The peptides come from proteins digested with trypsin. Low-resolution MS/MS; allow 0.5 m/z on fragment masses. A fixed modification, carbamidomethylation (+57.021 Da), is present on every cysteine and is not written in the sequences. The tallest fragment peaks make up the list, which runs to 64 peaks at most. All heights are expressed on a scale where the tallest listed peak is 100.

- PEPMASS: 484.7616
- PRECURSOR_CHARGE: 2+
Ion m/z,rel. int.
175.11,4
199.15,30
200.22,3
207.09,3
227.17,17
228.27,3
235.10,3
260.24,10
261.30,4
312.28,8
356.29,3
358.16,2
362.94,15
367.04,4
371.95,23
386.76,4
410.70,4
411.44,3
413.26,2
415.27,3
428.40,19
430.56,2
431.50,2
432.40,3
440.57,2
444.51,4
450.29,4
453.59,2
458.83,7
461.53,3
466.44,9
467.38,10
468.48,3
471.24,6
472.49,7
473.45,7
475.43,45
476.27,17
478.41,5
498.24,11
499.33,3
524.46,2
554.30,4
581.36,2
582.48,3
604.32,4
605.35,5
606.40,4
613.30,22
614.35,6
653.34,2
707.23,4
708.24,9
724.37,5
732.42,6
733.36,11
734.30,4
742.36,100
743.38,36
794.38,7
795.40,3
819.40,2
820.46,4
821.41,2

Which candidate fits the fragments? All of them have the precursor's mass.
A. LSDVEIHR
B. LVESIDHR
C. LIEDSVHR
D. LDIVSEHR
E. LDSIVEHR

C, peptide LIEDSVHR. Looking at matched b and y ions, we get 7 for A, 4 for B, 12 for C, 4 for D and 5 for E.

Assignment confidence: high
Peaks accounted for: 175.11 y1 | 312.28 y2 | 498.24 y4 | 613.30 y5 | 742.36 y6 | 371.95 y6^2+ | 428.40 y7^2+ | 227.17 b2 | 356.29 b3 | 471.24 b4 | 794.38 b7 | 724.37 y6-H2O | 199.15 a2 | 475.43 precursor-H2O^2+ | 499.33 y4 13C | 614.35 y5 13C | 743.38 y6 13C | 795.40 b7 13C